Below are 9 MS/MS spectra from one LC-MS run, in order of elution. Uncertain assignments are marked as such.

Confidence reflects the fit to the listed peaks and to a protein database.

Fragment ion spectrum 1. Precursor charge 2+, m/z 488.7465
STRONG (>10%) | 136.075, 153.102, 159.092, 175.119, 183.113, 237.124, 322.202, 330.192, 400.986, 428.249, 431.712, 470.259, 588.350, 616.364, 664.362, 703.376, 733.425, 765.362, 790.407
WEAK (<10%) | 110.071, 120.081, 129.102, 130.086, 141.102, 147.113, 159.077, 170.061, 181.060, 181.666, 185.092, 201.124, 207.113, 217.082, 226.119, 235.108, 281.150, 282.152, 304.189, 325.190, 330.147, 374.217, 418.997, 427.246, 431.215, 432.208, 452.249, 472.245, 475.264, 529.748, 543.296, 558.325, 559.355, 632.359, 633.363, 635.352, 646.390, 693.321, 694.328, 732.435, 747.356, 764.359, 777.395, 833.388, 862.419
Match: WSDLTAQR (highly likely)
Elemental formula: C42H65N13O14; Calculated monoisotopic mass: 975.4774 Da; Backbone bonds with an ion: 6 of 7; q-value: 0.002; From protein: Uncharacterized HTH-type transcriptional regulator Rv0196 (Rv0196, P9WME1); Location: 129-136; Protein's organism: Mycobacterium tuberculosis; Order not fixed by the main ion series: A6-Q7
Annotated peaks:
159.092	W immonium
175.119	y1
374.217	y3
475.264	y4
588.350	y5
703.376	y6
790.407	y7

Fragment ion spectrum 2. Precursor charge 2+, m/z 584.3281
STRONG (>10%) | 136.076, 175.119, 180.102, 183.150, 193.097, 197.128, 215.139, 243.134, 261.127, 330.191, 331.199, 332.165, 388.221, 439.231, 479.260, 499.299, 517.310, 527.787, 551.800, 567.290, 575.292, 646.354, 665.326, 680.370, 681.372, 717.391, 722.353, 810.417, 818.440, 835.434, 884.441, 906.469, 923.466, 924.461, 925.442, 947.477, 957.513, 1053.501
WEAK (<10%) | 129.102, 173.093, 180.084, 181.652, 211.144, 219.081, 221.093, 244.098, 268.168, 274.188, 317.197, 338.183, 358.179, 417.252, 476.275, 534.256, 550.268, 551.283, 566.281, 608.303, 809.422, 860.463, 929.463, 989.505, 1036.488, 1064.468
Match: LPPSGASNGLVR (more likely than not)
Annotated peaks:
175.119	y1
183.150	a2
211.144	b2
274.188	y2
479.260	y10²⁺
527.787	y11²⁺
860.463	y9
957.513	y10
Another precursor seems to contribute: IM(ox)AIGGGYGPSK, 2+, precursor 583.80. Ions: b2 261.127, y3 331.199, b3 332.165, y4 388.221, y5 551.283, y6 608.303, y7 665.326, y8 722.353, y9 835.434, y10 906.469, y11 1053.501

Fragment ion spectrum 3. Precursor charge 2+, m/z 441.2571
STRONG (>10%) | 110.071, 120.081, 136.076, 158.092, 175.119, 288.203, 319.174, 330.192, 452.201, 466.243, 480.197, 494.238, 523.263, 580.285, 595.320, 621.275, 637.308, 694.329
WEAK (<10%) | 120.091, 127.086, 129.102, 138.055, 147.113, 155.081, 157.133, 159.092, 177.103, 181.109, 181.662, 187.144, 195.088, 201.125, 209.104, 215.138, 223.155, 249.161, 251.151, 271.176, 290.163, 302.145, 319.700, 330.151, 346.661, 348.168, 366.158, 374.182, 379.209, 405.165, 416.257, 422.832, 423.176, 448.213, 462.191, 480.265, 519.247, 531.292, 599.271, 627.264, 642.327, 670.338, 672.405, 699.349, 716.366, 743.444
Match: HAVAVDLR via the M+1 peak (more likely than not)
Annotated peaks:
110.071	H immonium
158.092	y1-NH3
175.119	y1
181.109	a2
209.104	b2
271.176	y2-NH3
288.203	y2
290.163	b3-H2O
379.209	b4
672.405	y6
743.444	y7
Another precursor seems to contribute: HGGGGGGFGGGGFGSR, 3+, precursor 440.87. Ions: b2 195.088, y3 319.174, b6 423.176, y4 466.243, b7 480.197, y5 523.263, y6 580.285, b8 627.264, y7 637.308, y8 694.329

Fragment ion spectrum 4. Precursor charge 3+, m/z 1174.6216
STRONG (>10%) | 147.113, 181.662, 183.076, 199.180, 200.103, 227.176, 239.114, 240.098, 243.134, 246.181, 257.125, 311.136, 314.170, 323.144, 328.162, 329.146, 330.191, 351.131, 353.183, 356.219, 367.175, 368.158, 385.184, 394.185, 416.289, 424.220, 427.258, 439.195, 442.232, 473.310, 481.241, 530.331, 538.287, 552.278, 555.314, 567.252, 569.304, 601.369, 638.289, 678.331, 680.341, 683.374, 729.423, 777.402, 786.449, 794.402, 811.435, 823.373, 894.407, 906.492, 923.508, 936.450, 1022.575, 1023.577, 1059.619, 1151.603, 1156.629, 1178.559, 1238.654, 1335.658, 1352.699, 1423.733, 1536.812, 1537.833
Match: unidentified
Some peaks fit a peptide that may have been co-isolated: LLEAQQQLANSEVHGQAGGGLVK, 2+, precursor 1174.12. Ions: y1 147.113, b2 227.176, y2 246.181, b3 356.219, y4 416.289, b4 427.258, y5 473.310, y6 530.331, b5 555.314, y7 601.369, b6 683.374, y8 729.423, y9 786.449, b7 811.435, y10 923.508, y11 1022.575, y13 1238.654, y14 1352.699, y15 1423.733, y16 1536.812

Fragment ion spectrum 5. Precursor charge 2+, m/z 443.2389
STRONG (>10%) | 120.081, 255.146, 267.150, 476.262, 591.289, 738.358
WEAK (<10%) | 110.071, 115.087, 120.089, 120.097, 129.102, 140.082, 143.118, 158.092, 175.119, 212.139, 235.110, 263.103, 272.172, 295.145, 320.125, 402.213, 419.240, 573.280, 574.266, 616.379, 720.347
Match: unidentified

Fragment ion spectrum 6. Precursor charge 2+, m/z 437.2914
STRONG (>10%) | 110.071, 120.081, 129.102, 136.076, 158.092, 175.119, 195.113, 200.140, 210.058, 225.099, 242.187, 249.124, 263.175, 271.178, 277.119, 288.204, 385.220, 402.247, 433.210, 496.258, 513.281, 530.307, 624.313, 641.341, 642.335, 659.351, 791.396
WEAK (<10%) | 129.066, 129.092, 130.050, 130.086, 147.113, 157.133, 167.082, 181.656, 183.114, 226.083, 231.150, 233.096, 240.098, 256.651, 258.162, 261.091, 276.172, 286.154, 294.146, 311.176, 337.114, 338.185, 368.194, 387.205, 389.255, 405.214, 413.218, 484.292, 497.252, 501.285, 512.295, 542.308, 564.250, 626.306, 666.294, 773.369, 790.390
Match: none found
Some peaks fit a peptide that may have been co-isolated: IKFEMEQNLR, 3+, precursor 436.56. Ions: y1 175.119, b2 242.187, y2 288.204, b3 389.255, y3 402.247, y4 530.307, y5 659.351, y6 790.390

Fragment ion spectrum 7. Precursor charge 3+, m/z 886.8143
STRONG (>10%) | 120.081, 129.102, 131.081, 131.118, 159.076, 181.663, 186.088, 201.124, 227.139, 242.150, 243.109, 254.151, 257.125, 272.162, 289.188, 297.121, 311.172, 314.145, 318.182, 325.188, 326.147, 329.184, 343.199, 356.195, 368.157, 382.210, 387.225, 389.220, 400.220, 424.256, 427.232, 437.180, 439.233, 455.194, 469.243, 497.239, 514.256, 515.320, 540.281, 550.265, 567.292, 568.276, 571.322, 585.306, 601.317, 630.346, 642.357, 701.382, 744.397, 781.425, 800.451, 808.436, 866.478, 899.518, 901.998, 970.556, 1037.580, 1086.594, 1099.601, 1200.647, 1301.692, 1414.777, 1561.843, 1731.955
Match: unknown

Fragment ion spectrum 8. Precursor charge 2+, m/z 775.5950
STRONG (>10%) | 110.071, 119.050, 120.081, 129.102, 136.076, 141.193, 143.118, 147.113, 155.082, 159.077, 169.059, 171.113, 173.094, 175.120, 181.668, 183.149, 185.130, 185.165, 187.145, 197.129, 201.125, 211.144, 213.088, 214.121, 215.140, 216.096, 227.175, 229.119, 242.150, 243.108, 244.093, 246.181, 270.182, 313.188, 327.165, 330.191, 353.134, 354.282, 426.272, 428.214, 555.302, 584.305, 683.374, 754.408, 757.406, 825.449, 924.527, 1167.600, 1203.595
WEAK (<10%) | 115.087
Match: not identified

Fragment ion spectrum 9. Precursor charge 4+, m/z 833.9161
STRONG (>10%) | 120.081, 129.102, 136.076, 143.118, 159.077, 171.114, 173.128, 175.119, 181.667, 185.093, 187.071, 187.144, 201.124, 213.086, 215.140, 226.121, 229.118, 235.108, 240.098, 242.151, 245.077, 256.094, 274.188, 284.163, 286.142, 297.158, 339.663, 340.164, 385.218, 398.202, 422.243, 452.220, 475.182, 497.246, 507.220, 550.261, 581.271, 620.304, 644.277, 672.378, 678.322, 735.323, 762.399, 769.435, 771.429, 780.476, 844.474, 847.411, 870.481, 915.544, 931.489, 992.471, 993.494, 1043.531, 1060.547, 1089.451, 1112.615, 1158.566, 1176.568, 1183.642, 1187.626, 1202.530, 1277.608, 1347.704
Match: not identified

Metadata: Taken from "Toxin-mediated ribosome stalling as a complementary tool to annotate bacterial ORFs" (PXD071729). Species sampled: Mycobacterium tuberculosis H37Rv. Proteins were subjected to digestion with trypsin. Measured on Orbitrap Eclipse.